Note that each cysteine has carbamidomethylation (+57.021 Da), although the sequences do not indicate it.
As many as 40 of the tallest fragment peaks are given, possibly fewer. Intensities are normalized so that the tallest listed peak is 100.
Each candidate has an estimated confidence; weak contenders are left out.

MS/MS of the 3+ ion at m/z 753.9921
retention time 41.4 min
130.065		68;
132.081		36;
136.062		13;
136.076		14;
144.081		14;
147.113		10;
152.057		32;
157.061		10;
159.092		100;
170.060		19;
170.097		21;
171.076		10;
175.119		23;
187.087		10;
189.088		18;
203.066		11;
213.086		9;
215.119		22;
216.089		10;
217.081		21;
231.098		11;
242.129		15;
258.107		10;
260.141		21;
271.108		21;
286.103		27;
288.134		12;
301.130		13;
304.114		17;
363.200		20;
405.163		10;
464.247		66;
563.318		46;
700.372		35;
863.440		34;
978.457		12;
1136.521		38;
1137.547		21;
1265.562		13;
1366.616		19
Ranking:
* WTSDTSSETEGTDYHVTTSR, probability 0.99
Modifications: none | Formula: C93H138N26O40 | Calculated monoisotopic mass: 2258.9564 Da | Mass error: -0.8 ppm | Intensity explained: 64% | Bond coverage: 11 of 19 | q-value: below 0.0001 | Taxon: Proteus mirabilis
Annotation: 175.119 = y1 +R, 363.200 = y3 +TS, 464.247 = y4 +T, 563.318 = y5 +V, 700.372 = y6 +H, 863.440 = y7 +Y, 978.457 = y8 +D, 1136.521 = y10 +GT, 1265.562 = y11 +E, 1366.616 = y12 +T, 288.134 = b2 +WT, 260.141 = a2, 171.076 = internal TS-H2O, 189.088 = internal TS, 203.066 = internal SD, 213.086 = internal ET-H2O, 217.081 = internal DT, 231.098 = internal ET, 286.103 = internal TSD-H2O, 301.130 = internal YH, 304.114 = internal TSD, 405.163 = internal TSDT, 136.076 = Y immonium, 159.092 = W immonium

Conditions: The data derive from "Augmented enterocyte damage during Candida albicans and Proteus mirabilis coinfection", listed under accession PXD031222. Species listed for the study: Candida albicans and Proteus mirabilis HI4320. Conditions of this sample: strain: HI4320; medium: KBM cell culture medium; treatment: none (unconditioned medium); time: 5 h. Enzymatic digestion was performed using trypsin. MS instrument: Q Exactive HF.